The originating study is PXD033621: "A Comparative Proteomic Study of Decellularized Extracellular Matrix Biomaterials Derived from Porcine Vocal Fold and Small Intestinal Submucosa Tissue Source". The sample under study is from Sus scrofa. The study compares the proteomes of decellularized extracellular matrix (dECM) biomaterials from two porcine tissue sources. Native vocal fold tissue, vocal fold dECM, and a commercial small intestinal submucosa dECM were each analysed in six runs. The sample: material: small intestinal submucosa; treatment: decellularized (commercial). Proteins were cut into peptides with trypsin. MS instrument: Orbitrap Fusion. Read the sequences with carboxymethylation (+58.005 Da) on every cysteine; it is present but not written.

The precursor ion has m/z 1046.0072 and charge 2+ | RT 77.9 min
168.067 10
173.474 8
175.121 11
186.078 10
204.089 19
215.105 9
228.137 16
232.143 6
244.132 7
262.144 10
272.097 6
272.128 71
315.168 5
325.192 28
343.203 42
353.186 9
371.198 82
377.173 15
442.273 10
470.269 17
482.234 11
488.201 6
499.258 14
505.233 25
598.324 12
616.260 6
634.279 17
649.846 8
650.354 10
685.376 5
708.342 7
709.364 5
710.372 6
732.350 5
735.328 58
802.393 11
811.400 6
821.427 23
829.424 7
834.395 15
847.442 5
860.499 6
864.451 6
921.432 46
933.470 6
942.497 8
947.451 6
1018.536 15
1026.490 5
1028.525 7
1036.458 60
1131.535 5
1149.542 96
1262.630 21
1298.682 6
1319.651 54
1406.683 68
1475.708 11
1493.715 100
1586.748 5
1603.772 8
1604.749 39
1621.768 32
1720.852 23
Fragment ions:
y14 1493.715
y10 1149.542
b4 371.198
b3 272.128
y13 1406.683
y9 1036.458
y6 735.328
y12 1319.651
y8 921.432
a4 343.203
y15-NH3 1604.749
y15 1621.768
y4 505.233
y16 1720.852
y11 1262.630
y5 634.279
b5 470.269
internal VQ 228.137
y7 834.395
y3 377.173
b6 598.324
y15-H2O^2 802.393
y14-H2O 1475.708
y2 262.144
a5 442.273
b4-H2O 353.186
b2 215.105
y15-H2O 1603.772
b10 942.497
a3 244.132
b9 829.424
b9-H2O 811.400
y4-NH3 488.201
y5-H2O 616.260
y10-H2O 1131.535
internal VQS 315.168
Leading candidate: VDGVVQSSGILDSVTEQDS[Formyl]K (0.90)
Mods: formylation on S19
Monoisotopic mass: 2090.0015 Da
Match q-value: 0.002